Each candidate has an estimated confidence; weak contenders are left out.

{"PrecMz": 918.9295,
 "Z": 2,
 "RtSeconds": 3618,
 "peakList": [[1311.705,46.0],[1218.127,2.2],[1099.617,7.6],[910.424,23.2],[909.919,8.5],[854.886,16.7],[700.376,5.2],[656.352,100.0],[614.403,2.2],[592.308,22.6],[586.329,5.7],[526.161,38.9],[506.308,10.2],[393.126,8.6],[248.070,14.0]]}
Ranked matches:
1. C[Carbamidomethyl]SYDPDTLGKNPEGRK (0.90)
Precursor mass error: -1.5 ppm
From protein: Glutamine--tRNA ligase (glnS, Q88IU5)
Residues: 449-464
Observed mass: 1835.844 Da
Order taken from the database: C1-S2, Y3-D4, P5-D6, T7-K10, P12-K16
What each peak is: 248.070 [b2], 393.126 [b3-H2O], 526.161 [b4], 586.329 [y5], 656.352 [y12++], 700.376 [y6], 909.919 [prec-H2O++], 910.424 [prec-NH3++], 1099.617 [y10], 1311.705 [y12]

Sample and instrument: Species: Pseudomonas putida KT2440. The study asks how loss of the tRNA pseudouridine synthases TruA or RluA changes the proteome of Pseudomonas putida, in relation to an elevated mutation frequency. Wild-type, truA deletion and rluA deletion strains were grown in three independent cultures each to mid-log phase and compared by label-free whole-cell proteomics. Sample details: strain: PaW85 (KT2440 isogenic); material: whole cells; genotype: truA deletion; medium: M9 glucose + casamino acids; time: mid-log phase. The proteins had been digested by trypsin. Spectra were acquired on LTQ Orbitrap XL.